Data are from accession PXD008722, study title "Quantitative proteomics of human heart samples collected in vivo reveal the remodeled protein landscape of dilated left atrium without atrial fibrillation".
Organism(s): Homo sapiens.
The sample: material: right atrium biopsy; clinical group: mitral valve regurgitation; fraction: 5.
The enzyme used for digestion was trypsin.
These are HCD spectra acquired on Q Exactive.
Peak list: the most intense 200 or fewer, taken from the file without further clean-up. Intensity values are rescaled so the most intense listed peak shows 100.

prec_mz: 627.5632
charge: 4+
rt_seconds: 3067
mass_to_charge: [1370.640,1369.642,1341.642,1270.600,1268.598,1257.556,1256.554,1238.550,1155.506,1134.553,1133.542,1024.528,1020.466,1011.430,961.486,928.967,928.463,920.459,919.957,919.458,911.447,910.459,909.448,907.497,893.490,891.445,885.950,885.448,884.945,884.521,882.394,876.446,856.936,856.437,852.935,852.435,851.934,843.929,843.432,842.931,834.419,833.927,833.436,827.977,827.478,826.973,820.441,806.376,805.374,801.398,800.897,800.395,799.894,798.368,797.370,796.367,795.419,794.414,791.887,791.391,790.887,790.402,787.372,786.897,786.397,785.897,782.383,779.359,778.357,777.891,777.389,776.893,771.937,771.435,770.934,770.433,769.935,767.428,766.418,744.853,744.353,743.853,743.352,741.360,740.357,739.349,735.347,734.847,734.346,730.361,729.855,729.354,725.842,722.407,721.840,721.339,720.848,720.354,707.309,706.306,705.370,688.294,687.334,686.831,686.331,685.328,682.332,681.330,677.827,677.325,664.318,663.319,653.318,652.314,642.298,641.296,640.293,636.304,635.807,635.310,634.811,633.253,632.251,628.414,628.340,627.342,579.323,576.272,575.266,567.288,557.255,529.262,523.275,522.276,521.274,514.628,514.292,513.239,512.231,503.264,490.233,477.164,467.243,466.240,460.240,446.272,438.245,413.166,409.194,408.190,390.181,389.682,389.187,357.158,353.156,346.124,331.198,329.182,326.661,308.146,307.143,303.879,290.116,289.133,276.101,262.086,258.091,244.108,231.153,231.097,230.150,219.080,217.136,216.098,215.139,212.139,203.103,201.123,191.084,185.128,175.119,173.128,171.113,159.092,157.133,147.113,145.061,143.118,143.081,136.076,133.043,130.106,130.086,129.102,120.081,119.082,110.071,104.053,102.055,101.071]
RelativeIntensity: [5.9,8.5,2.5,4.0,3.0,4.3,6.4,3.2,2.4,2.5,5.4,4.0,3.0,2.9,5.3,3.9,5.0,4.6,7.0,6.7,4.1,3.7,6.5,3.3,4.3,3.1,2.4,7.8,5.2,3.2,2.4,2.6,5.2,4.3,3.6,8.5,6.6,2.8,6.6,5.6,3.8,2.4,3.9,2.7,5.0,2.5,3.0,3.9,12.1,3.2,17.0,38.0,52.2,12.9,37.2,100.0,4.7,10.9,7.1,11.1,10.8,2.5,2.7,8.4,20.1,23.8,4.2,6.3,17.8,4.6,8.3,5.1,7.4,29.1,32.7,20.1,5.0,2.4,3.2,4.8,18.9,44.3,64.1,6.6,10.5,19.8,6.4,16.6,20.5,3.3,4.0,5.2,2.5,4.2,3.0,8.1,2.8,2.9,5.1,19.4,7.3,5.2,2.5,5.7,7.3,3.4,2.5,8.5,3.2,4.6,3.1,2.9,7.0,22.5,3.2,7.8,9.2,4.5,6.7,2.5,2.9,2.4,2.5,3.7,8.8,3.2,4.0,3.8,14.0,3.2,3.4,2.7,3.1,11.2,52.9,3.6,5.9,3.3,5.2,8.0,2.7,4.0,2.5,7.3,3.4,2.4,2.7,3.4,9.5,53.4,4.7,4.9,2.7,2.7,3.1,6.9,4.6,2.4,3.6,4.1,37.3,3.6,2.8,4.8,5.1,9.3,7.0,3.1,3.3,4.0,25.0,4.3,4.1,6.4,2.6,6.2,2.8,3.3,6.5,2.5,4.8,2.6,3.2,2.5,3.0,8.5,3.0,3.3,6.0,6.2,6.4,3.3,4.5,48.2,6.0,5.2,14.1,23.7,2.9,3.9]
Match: TKTEDMVSQLHTNLLGSMLTC(cam)K
Estimated confidence: very high, 99%
Precursor error: +0.3 ppm
Matched intensity: 72%
Cleavages seen: 19 of 21
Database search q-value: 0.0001
Taxon: Homo sapiens
Neutral mass: 2506.224 Da
Matched peaks:
* 101.071 = immonium Q
* 102.055 = immonium E
* 104.053 = immonium M
* 110.071 = immonium H
* 129.102 = y1-18
* 130.086 = y1-17
* 130.106 = y1-18 isotope
* 133.043 = immonium C(cam)
* 143.118 = internal LG-28
* 145.061 = internal GS
* 147.113 = y1
* 171.113 = internal LG
* 191.084 = internal SM-28
* 203.103 = internal TE-28
* 212.139 = b2-18
* 215.139 = internal LT
* 216.098 = internal SQ
* 219.080 = internal SM
* 230.150 = b2
* 231.097 = internal TE
* 231.153 = b2 isotope
* 258.091 = internal GSM-18
* 262.086 = internal TC(cam)
* 276.101 = internal GSM
* 289.133 = y2-18
* 290.116 = y2-17
* 307.143 = y2
* 308.146 = y2 isotope
* 326.661 = y5^2
* 329.182 = internal SQL
* 331.198 = b3
* 346.124 = internal TED
* 353.156 = internal HTN
* 389.187 = internal LGSM
* 389.682 = y7-18^2
* 390.181 = y3-18
* 408.190 = y3
* 409.194 = y3 isotope
* 460.240 = b4
* 466.240 = internal SQLH
* 467.243 = internal SQLH isotope
* 477.164 = internal TEDM
* 503.264 = y4-18
* 521.274 = y4
* 522.276 = y4 isotope
* 523.275 = y4 2nd isotope
* 557.255 = b5-18
* 575.266 = b5
* 576.272 = b5 isotope
* 635.807 = b11^2
* 636.304 = b11^2 isotope
* 652.314 = y5
* 653.318 = y5 isotope
* 677.325 = b12-18^2
* 677.827 = b12-18^2 isotope
* 686.331 = b12^2
* 686.831 = b12^2 isotope
* 687.334 = b12^2 2nd isotope
* 688.294 = b6-18
* 706.306 = b6
* 707.309 = b6 isotope
* 721.339 = y6-18
* 734.346 = b13-18^2
* 734.847 = b13-18^2 isotope
* 735.347 = b13-18^2 2nd isotope
* 739.349 = y6
* 740.357 = y6 isotope
* 741.360 = y6 2nd isotope
* 743.352 = b13^2
* 743.853 = b13^2 isotope
* 744.353 = b13^2 2nd isotope
* 744.853 = b13^2 3rd isotope
* 778.357 = y7-18
* 779.359 = y7-18 isotope
* 790.887 = b14-18^2
* 791.391 = b14-18^2 isotope
* 791.887 = b14-18^2 2nd isotope
* 796.367 = y7
* 797.370 = y7 isotope
* 798.368 = y7 2nd isotope
* 799.894 = b14^2
* 800.395 = b14^2 isotope
* 800.897 = b14^2 2nd isotope
* 801.398 = b14^2 3rd isotope
* 805.374 = b7
* 806.376 = b7 isotope
* 842.931 = y15-18^2
* 843.432 = y15-18^2 isotope
* 843.929 = y15-18^2 2nd isotope
* 851.934 = y15^2
* 852.435 = y15^2 isotope
* 852.935 = y15^2 2nd isotope
* 856.437 = b15^2
* 856.936 = b15^2 isotope
* 884.945 = b16^2
* 885.448 = b16^2 isotope
* 885.950 = b16^2 2nd isotope
* 891.445 = y8-18
* 909.448 = y8
* 910.459 = y8 isotope
* 919.458 = b17-18^2
* 919.957 = b17-18^2 isotope
* 920.459 = b17-18^2 2nd isotope
* 928.463 = b17^2
* 928.967 = b17^2 isotope
* 1020.466 = b9
* 1133.542 = b10
* 1134.553 = b10 isotope
* 1270.600 = b11